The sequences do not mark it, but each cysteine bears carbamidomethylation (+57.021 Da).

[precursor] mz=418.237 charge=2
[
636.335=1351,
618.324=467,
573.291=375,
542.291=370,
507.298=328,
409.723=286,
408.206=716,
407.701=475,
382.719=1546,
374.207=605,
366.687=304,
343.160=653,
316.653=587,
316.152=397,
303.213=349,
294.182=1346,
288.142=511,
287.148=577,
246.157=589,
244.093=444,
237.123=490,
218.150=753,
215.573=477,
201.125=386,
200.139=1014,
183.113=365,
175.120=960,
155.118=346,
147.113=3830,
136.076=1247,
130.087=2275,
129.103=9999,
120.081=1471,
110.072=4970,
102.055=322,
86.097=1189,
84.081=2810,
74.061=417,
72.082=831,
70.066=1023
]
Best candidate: AKENVFK - near certain
Explained intensity: 62% | Cleavages seen: 4 of 6 | Protein: Uncharacterized protein (Esi_0011_0154, D8LCQ4) | Taxon: Ectocarpus siliculosus
Peak identities:
| m/z | ion |
|---|---|
| 129.103 | y1-H2O |
| 147.113 | y1 |
| 84.081 | imm. K-NH3 |
| 130.087 | y1-NH3 |
| 382.719 | y6++ |
| 120.081 | imm. F |
| 636.335 | y5 |
| 294.182 | y2 |
| 200.139 | b2 |
| 72.082 | imm. V |
| 343.160 | internal ENV |
| 374.207 | y6-NH3++ |
| 618.324 | y5-H2O |
| 542.291 | b5 |
| 183.113 | b2-NH3 |
| 102.055 | imm. E |
| 409.723 | precursor-NH3++ |

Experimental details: Biological source: Ectocarpus siliculosus. Experimental condition: strain: Ec32; material: histones from isolated nuclei; extract: acid-extracted histones, SDS-PAGE gel band, protease digest. Enzyme used for proteolysis: trypsin. Setup: Q Exactive HF-X, HCD.